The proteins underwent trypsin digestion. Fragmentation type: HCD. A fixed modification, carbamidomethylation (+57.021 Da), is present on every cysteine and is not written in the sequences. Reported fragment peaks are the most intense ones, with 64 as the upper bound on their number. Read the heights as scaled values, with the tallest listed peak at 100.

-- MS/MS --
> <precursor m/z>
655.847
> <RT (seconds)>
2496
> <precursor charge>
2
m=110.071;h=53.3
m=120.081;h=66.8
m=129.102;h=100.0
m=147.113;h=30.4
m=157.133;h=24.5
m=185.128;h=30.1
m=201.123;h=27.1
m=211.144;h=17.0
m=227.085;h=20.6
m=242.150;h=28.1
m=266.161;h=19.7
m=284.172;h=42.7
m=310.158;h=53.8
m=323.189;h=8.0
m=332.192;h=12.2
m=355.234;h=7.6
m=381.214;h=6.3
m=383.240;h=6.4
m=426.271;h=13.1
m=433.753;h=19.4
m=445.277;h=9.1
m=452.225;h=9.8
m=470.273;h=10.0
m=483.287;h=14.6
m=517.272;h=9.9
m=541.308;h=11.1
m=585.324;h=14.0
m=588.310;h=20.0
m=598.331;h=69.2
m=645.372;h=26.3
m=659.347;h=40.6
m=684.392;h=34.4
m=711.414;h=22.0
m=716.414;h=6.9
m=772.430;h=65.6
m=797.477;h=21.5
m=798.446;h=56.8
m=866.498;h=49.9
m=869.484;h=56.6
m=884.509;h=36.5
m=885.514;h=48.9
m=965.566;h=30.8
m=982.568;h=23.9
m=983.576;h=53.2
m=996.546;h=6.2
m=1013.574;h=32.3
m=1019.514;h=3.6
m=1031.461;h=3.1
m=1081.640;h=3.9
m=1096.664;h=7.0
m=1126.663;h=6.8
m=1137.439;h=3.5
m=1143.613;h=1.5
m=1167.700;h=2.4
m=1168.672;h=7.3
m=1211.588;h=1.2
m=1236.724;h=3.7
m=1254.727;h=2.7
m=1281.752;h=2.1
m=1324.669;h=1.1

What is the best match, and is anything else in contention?
GQQQPLEFVHK
Probability correct: 98%

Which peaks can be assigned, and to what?
| m/z | ion |
|---|---|
| 129.10 | y1-H2O |
| 120.08 | imm F |
| 772.43 | y6 |
| 869.48 | y7 |
| 110.07 | imm H |
| 284.17 | y2 |
| 659.35 | y5 |
| 147.11 | y1 |
| 266.16 | y2-H2O |
| 383.24 | y3 |

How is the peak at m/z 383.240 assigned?
m/z 383.240 represents y3, namely the last 3 residues (VHK), charge 1+.

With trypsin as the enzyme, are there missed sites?
There are none.